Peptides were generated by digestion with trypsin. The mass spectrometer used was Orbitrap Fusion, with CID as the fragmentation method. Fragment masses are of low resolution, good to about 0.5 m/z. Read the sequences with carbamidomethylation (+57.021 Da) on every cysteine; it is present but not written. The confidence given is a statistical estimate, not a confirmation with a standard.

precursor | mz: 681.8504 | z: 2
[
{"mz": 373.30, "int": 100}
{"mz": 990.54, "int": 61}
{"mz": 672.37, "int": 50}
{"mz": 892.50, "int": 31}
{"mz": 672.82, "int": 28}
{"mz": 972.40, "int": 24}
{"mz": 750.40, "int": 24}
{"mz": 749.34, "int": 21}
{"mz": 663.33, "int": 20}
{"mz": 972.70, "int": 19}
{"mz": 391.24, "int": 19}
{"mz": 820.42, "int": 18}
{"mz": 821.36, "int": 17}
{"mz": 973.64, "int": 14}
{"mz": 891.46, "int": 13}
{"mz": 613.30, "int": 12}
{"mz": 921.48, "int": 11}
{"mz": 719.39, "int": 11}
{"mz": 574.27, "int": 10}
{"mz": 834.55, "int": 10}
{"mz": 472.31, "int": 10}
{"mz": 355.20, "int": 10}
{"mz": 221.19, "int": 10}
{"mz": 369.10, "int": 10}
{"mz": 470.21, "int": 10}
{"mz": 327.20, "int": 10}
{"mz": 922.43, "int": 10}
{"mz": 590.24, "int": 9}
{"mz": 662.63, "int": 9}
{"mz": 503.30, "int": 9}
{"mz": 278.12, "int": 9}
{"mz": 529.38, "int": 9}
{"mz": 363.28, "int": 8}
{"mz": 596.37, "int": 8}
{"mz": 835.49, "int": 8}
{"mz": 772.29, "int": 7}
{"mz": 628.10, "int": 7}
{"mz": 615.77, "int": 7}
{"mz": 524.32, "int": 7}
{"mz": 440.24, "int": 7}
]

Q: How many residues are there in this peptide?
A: 12 residues in total.

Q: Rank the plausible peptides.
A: NYISLQDGVPTR
Est. probability: 0.99

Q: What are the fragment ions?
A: y3 373.30, y4 472.31, y5 529.38, y7 772.29, y9 972.70, b2 278.12, b3 391.24, b6 719.39, b7 834.55, b8 891.46, b9 990.54, y11-H2O^2 615.77, b5-NH3 574.27, a3 363.28, p-H2O^2 672.37, y9+i 973.64

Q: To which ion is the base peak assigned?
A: For m/z 373.30, the assignment is y3: the last 3 residues (PTR), charge 1+.

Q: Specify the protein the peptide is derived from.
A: C-type lectin domain-containing protein (AB1Y20_011435, A0AB34IPJ6), residues 2765 to 2776.

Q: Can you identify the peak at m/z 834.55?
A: m/z 834.55 is b7: the first 7 residues (NYISLQD), charge 1+.

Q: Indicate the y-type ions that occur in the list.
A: y3, y4, y5, y7 and y9.